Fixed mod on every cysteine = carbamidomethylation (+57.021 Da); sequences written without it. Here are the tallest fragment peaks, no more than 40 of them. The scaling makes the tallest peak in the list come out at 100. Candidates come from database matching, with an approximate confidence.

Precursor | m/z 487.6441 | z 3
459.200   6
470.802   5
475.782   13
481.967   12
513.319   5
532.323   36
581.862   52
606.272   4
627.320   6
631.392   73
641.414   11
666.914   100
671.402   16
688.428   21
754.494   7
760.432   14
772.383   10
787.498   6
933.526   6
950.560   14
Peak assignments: y5 688.428, y6 +V 787.498, y7 +Y 950.560, y7++ 475.782, y8++ +I 532.323, y9++ +V 581.862, y10++ +V 631.392, y11++ +A 666.914, y5-NH3 671.402, y7-NH3 933.526, parent-NH3+++ 481.967
Candidates:
* KAVVIYVPFRLR [99%]
PTMs: none
Theoretical neutral mass: 1459.9027 Da
Bond coverage: 7 of 11
Probable second peptide in the scan: SYHAFLASESVIKQIPR, charge 4, m/z 487.27; its peaks: b4 459.200, y4 513.319, b5 606.272, y5 641.414, y6 754.494

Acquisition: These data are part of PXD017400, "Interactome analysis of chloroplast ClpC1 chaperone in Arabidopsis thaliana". Organism of origin: Arabidopsis thaliana. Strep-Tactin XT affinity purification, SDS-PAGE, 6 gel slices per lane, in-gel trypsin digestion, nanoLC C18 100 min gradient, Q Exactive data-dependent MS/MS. Conditions of this sample: material: rosette leaf, StrepTactin affinity eluate. Proteolytic enzyme: trypsin. MS/MS acquired on Q Exactive.